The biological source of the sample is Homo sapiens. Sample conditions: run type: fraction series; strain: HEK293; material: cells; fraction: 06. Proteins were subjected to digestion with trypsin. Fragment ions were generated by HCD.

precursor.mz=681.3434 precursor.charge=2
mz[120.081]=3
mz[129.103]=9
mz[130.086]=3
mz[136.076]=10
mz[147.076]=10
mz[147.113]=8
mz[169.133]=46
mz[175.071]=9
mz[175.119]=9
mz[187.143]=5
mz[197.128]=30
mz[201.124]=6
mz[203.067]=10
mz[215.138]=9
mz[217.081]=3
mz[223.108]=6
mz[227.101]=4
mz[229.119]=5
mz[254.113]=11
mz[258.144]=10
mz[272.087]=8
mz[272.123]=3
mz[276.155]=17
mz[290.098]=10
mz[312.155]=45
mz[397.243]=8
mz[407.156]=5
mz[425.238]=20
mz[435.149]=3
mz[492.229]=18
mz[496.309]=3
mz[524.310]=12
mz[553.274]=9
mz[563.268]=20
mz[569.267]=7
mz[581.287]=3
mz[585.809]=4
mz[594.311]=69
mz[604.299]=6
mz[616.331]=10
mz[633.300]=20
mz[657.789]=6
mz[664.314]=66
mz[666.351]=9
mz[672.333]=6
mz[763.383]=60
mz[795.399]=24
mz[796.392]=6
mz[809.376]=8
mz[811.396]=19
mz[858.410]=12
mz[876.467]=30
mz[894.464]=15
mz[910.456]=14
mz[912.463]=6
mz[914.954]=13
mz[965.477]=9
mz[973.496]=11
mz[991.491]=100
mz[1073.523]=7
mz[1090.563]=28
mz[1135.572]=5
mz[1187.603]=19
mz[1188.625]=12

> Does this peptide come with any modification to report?
Yes, namely deamidation on Q12.

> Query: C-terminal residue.
Residue: lysine (K).

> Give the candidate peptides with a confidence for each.
SSPVDLVTATDQ(+0.98)K
Certainty: very strong

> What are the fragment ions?
991.491: y9 | 594.311: y11 2+ | 664.314: y6 | 763.383: y7 | 169.133: internal PV-CO | 312.155: internal PVD | 876.467: y8 | 197.128: internal PV | 1090.563: y10 | 425.238: internal PVDL | 563.268: y5 | 492.229: y4 | 276.155: y2 | 524.310: internal PVDLV | 254.113: b3-H2O | 258.144: y2-H2O | 147.076: a2 | 175.071: b2 | 129.103: y1-H2O | 147.113: y1 | 201.124: internal VT | 672.333: precursor-H2O 2+ | 229.119: internal DL | 217.081: internal TD | 130.086: y1-NH3 | 272.123: b3 | 581.287: b6-H2O